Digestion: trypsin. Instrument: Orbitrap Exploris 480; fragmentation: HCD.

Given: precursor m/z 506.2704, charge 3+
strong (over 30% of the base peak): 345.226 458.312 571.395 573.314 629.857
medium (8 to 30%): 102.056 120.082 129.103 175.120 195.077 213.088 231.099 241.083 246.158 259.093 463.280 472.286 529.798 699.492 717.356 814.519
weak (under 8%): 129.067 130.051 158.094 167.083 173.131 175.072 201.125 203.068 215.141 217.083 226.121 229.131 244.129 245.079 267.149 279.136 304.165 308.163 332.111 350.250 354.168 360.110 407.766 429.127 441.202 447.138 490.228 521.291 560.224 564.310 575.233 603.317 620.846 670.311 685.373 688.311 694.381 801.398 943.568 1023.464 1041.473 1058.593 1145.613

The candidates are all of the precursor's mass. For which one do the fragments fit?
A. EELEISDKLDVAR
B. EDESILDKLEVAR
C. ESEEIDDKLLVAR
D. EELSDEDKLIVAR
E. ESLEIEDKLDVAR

Chosen: D (EELSDEDKLIVAR). Match counts for b and y ions: 8 for A, 7 for B, 11 for C, 18 for D and 7 for E.

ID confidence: 0.99
Explained peaks: 175.120 [y1]; 246.158 [y2]; 345.226 [y3]; 458.312 [y4]; 571.395 [y5]; 699.492 [y6]; 350.250 [y6++]; 814.519 [y7]; 407.766 [y7++]; 943.568 [y8]; 472.286 [y8++]; 1058.593 [y9]; 529.798 [y9++]; 1145.613 [y10]; 573.314 [y10++]; 629.857 [y11++]; 694.381 [y12++]; 259.093 [b2]; 158.094 [y1-NH3]; 229.131 [y2-NH3]; 463.280 [y8-H2O++]; 521.291 [y9-NH3++]; 564.310 [y10-H2O++]; 620.846 [y11-H2O++]; 685.373 [y12-H2O++]; 241.083 [b2-H2O]; 354.168 [b3-H2O]; 441.202 [b4-H2O]; 1041.473 [b9-H2O]; 102.056 [a1]; 231.099 [a2]; 173.131 [int(LS-CO)]; 175.072 [int(SD-CO)]; 201.125 [int(LS)]; 203.068 [int(SD)]; 217.083 [int(DE-CO)]; 244.129 [int(DK)]; 245.079 [int(DE)]; 332.111 [int(SDE)]; 447.138 [int(SDED)]